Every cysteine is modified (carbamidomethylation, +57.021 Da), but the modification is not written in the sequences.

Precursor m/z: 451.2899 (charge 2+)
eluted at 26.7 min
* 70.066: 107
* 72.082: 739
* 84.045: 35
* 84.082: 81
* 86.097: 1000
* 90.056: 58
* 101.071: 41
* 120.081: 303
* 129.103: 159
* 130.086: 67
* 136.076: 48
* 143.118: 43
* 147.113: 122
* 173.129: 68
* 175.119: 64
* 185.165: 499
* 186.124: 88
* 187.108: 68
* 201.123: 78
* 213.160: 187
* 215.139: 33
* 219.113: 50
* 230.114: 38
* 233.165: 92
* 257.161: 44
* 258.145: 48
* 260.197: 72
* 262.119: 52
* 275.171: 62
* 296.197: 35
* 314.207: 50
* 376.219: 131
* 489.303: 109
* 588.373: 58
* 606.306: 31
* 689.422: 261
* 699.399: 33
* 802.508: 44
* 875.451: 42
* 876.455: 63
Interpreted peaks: 147.113 [y1] | 275.171 [y2] | 376.219 [y3] | 489.303 [y4] | 588.373 [y5] | 689.422 [y6] | 802.508 [y7] | 213.160 [b2] | 314.207 [b3] | 129.103 [y1-H2O] | 130.086 [y1-NH3] | 257.161 [y2-H2O] | 258.145 [y2-NH3] | 296.197 [b3-H2O] | 185.165 [a2] | 173.129 [internal TV-CO] | 201.123 [internal TV] | 215.139 [internal LT] | 230.114 [internal TQ] | 72.082 [imm. V] | 84.045 [imm. Q-NH3] | 84.082 [imm. K-NH3] | 86.097 [imm. L/I] | 101.071 [imm. Q]
Sequence: VLTVLTQK
Confidence: firm, 99%
Mods: none
Elemental formula: C41H76N10O12
Precursor mass error: +0.9 ppm
Share of listed intensity explained: 77%
Cleavages seen: 7 of 7
Protein match: Large ribosomal subunit protein uL29 (rpmC, Q1D767)
Position in protein: 58-65
Observed mass: 900.565 Da
Stretches of unproven order: none

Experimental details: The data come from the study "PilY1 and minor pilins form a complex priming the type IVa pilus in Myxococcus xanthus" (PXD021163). The sample is from Myxococcus xanthus DK 1622. Sample details: strain: DK1622 derivative. Peptides were generated by digestion with trypsin. Data were collected on Q Exactive.